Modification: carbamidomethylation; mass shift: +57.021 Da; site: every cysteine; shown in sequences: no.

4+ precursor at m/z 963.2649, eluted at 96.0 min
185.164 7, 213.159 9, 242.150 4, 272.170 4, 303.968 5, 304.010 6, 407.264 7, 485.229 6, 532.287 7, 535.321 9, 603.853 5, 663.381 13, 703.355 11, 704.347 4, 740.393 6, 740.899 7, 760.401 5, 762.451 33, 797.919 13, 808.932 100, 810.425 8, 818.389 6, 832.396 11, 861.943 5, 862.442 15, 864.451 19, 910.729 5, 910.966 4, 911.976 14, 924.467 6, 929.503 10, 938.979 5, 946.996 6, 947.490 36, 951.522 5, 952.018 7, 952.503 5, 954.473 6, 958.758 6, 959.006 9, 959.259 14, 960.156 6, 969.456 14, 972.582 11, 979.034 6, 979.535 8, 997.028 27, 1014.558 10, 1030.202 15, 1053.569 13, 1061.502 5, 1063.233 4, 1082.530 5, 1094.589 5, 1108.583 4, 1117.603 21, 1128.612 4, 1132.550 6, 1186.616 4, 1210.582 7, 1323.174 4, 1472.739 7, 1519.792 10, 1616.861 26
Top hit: VLLEAHVPLPHGTDN[Deamidated]EVAVLQPPLVQLHEGNPYPR
How sure: highly likely, 90%
Modified residues: deamidation on N15; Elemental formula: C175H273N47O51; Calculated mass: 3849.0214 Da; Precursor error: +2.4 ppm; Share of listed intensity explained: 84%; Cleavages seen: 22 of 34
Annotated peaks:
185.164 7 "a2", 213.159 9 "b2", 242.150 4 "internal-LQ", 272.170 4 "y2", 303.968 5 "?", 304.010 6 "?", 407.264 7 "internal-VPLP", 485.229 6 "y8^2+", 532.287 7 "y4", 535.321 9 "b10^2+", 603.853 5 "b11^2+", 663.381 13 "b6", 703.355 11 "y6", 704.347 4 "?", 740.393 6 "b14^2+", 740.899 7 "b14^2+ 13C", 760.401 5 "y13^2+", 762.451 33 "b7", 797.919 13 "b15^2+", 808.932 100 "y14^2+", 810.425 8 "?", 818.389 6 "?", 832.396 11 "y7", 861.943 5 "?", 862.442 15 "b16^2+", 864.451 19 "y15-17^2+", 910.729 5 "?", 910.966 4 "?", 911.976 14 "b17^2+", 924.467 6 "?", 929.503 10 "y16^2+", 938.979 5 "b18-17^2+", 946.996 6 "?", 947.490 36 "b18^2+", 951.522 5 "?", 952.018 7 "?", 952.503 5 "?", 954.473 6 "?", 958.758 6 "p-18^4+", 959.006 9 "p-17^4+", 959.259 14 "p-17^4+ 13C", 960.156 6 "y26^3+", 969.456 14 "y8", 972.582 11 "b9", 979.034 6 "y17^2+", 979.535 8 "y17^2+ 13C", 997.028 27 "b19^2+", 1014.558 10 "y18^2+", 1030.202 15 "y28^3+", 1053.569 13 "b20^2+", 1061.502 5 "?", 1063.233 4 "y29^3+", 1082.530 5 "y9", 1094.589 5 "?", 1108.583 4 "b21-18^2+", 1117.603 21 "b21^2+", 1128.612 4 "y20^2+", 1132.550 6 "?", 1186.616 4 "?", 1210.582 7 "y10", 1323.174 4 "?", 1472.739 7 "?", 1519.792 10 "y13", 1616.861 26 "y14"

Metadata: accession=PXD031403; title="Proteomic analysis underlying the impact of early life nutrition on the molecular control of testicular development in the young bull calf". Sample organism: Bos taurus. The digesting enzyme was trypsin. Instrument: Q Exactive (fragmentation by HCD).